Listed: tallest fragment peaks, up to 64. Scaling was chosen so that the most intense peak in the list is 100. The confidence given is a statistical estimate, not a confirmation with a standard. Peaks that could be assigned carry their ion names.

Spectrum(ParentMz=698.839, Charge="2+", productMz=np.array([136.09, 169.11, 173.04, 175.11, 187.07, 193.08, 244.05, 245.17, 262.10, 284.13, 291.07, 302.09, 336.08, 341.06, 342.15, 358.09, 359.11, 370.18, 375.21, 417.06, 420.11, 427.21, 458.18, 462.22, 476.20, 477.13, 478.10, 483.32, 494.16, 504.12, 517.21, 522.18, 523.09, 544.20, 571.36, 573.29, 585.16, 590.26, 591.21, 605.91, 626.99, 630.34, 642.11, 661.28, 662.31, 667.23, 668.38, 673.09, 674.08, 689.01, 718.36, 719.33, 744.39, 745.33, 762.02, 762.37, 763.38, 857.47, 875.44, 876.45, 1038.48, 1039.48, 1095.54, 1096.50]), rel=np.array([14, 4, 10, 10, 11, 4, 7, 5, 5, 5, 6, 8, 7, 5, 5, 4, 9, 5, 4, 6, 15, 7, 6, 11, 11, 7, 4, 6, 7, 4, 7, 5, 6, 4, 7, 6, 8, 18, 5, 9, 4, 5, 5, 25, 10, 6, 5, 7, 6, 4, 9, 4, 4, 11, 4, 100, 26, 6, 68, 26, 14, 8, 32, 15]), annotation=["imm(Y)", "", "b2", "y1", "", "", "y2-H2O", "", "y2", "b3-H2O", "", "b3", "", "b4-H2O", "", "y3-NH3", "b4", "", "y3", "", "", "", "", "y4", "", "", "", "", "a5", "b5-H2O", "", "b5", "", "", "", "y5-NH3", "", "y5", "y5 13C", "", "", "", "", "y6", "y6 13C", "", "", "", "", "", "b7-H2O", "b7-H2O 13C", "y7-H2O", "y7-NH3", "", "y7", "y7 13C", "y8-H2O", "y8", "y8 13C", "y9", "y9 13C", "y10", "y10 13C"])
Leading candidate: DGEGYITAQSISR
Probability: 99%
Modifications: none
Chemical formula: C58H93N17O23
Calculated mass: 1395.6630 Da
Source protein: Uncharacterized protein (Tery_3158, Q10ZN8)
Protein positions: 40-52

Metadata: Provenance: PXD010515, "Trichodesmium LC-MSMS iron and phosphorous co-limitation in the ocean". The sample was taken from Trichodesmium erythraeum IMS101. Sample conditions: strain: IMS101. The peptides come from proteins digested with trypsin. MS used: Orbitrap Fusion. Low-resolution MS/MS; allow 0.5 m/z on fragment masses.